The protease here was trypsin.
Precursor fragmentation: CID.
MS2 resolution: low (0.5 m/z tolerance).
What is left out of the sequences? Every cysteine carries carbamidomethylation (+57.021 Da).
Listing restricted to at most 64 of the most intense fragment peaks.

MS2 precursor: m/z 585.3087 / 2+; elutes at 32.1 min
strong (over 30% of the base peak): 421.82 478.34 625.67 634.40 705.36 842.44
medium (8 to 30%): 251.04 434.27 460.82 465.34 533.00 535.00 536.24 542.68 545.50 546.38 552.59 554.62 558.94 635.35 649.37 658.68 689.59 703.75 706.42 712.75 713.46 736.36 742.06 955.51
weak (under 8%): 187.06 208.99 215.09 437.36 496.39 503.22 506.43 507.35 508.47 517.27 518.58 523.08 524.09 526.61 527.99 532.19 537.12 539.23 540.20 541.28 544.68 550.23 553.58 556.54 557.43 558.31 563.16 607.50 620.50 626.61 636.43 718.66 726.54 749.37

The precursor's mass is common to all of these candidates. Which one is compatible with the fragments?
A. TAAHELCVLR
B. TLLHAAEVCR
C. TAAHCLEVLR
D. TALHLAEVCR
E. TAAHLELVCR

The answer is B, TLLHAAEVCR. Count the b and y ions that match: 1 for A, 14 for B, 2 for C, 7 for D and 3 for E.

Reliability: 0.99
Identified fragments:
mz,ion
215.09,b2
421.82,y7 2+
434.27,y3
437.36,a4
465.34,b4
478.34,y8 2+
535.00,y9 2+
536.24,b5
537.12,b5 M+1
563.16,y4
607.50,b6
634.40,y5
635.35,y5 M+1
705.36,y6
706.42,y6 M+1
736.36,b7
842.44,y7
955.51,y8